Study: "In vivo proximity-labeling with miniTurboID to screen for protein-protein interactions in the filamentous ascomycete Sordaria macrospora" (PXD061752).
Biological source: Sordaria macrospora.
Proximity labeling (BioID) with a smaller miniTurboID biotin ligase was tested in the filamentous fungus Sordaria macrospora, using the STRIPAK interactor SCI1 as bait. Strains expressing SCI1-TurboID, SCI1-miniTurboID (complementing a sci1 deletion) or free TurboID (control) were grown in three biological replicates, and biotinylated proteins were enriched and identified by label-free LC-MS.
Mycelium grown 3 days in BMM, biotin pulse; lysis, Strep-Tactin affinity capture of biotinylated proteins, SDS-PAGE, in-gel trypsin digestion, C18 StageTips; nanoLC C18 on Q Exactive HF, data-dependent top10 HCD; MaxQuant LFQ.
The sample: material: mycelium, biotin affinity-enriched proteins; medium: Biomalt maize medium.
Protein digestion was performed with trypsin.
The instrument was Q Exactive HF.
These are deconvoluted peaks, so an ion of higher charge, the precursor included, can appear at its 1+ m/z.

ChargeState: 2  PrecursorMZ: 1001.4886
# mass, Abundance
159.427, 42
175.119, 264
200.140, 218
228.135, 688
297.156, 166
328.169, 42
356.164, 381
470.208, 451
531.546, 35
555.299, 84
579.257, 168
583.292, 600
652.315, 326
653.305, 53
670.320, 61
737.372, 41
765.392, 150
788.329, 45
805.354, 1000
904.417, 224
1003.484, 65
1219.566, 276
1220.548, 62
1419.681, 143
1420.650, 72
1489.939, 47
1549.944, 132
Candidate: C(+39.99)VINISISEVVPEGMTDR
Posterior probability: 70%
Assigned peaks:
| m/z | ion |
|---|---|
| 175.12 | y1 |
| 200.14 | internal IN-CO |
| 228.14 | internal IN |
| 328.17 | a3 |
| 356.16 | b3 |
| 470.21 | b4 |
| 555.30 | a5 |
| 579.26 | y5 |
| 583.29 | b5 |
| 652.32 | b6-H2O |
| 670.32 | b6 |
| 765.39 | b7-H2O |
| 788.33 | y7-NH3 |
| 805.35 | y7 |
| 904.42 | y8 |
| 1003.48 | y9 |
| 1219.57 | y11 |
| 1419.68 | y13 |